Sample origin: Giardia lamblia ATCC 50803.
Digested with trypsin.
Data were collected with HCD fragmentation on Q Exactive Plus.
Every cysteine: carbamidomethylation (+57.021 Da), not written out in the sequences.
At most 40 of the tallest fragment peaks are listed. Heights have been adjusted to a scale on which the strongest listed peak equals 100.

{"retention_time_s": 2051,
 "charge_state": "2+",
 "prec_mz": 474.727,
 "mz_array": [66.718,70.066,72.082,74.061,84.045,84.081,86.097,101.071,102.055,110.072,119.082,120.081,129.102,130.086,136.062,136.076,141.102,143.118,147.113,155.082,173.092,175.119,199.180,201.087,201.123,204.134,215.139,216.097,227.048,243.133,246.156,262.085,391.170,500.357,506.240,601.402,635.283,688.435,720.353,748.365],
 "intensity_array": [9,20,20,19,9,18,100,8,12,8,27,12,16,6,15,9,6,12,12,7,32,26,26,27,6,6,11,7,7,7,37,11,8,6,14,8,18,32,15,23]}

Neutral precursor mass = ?
A neutral mass of 947.439 Da follows from (m/z − 1.00728) × 2.

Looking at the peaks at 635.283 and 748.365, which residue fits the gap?
Subtraction gives 113.082, which matches the residue mass of leucine or isoleucine (L/I) (113.084).

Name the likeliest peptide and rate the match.
1. AELEEMAR (prob. 0.99)

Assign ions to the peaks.
| m/z | ion |
|---|---|
| 84.05 | E-H2O immonium |
| 86.10 | L/I immonium |
| 102.06 | E immonium |
| 173.09 | a2 |
| 175.12 | y1 |
| 201.09 | b2 |
| 215.14 | int. EL-CO |
| 243.13 | int. EL |
| 246.16 | y2 |
| 506.24 | y4 |
| 635.28 | y5 |
| 748.37 | y6 |

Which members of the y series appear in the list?
y1, y2, y4, y5 and y6.